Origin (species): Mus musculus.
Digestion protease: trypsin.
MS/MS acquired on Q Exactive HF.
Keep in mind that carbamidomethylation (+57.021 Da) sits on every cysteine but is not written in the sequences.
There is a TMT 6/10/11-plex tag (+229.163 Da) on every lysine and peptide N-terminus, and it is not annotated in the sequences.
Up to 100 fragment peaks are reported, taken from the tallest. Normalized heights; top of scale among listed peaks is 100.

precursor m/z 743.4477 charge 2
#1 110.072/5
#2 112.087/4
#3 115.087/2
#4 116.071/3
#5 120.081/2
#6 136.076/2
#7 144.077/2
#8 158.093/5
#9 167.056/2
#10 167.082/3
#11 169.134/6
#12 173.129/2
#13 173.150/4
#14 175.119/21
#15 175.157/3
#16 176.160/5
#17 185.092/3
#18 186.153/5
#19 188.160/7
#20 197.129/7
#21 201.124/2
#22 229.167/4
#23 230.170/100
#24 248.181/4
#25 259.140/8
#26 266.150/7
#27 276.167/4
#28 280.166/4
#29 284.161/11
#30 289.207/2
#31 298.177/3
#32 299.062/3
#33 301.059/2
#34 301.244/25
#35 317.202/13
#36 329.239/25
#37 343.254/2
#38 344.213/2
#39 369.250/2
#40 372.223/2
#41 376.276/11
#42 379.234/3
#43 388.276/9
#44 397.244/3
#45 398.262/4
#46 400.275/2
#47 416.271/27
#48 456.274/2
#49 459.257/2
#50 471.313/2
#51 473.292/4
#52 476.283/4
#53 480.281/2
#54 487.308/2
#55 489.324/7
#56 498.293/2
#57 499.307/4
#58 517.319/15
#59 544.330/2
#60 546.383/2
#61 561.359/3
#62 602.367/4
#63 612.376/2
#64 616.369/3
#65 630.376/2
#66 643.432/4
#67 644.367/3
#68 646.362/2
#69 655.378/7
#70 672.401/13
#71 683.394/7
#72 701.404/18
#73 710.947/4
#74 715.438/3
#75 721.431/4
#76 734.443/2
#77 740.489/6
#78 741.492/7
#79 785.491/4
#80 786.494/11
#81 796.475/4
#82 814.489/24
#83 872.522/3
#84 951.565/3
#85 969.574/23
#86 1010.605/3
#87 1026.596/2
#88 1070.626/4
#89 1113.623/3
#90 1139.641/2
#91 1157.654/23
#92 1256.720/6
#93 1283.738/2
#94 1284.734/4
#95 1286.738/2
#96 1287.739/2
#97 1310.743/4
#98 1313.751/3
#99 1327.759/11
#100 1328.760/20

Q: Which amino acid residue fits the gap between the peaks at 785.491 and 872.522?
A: The interval measures 87.031 and matches serine (S), residue mass 87.032.

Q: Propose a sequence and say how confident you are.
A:
1. VSTPSLPVSLTR [very high]

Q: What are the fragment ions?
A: 175.119 -> y1 | 276.167 -> y2 | 476.283 -> y4 | 672.401 -> y6 | 785.491 -> y7 | 872.522 -> y8 | 969.574 -> y9 | 1070.626 -> y10 | 1157.654 -> y11 | 329.239 -> b1 | 416.271 -> b2 | 517.319 -> b3 | 701.404 -> b5 | 814.489 -> b6 | 1010.605 -> b8 | 158.093 -> y1-NH3 | 259.140 -> y2-NH3 | 372.223 -> y3-NH3 | 459.257 -> y4-NH3 | 655.378 -> y6-NH3 | 951.565 -> y9-H2O | 1139.641 -> y11-H2O | 398.262 -> b2-H2O | 499.307 -> b3-H2O | 683.394 -> b5-H2O | 796.475 -> b6-H2O | 301.244 -> a1 | 388.276 -> a2 | 489.324 -> a3 | 786.494 -> a6 | 734.443 -> precursor-H2O^2 | 167.082 -> internal PS-H2O | 169.134 -> internal PV-CO | 173.129 -> internal SL-CO | 185.092 -> internal PS | 197.129 -> internal PV | 201.124 -> internal SL | 266.150 -> internal PVS-H2O | 280.166 -> internal PSL-H2O | 284.161 -> internal PVS | 298.177 -> internal PSL | 397.244 -> internal SLPV | 498.293 -> internal PVSLT | 112.087 -> imm(R-NH3) | 230.170 -> whole tag
Probable co-eluting peptide: SVPMVPPGIK/2 at m/z 741.96, with 376.276 -> y1 | 546.383 -> y3 | 643.432 -> y4 | 644.367 -> b4 | 740.489 -> y5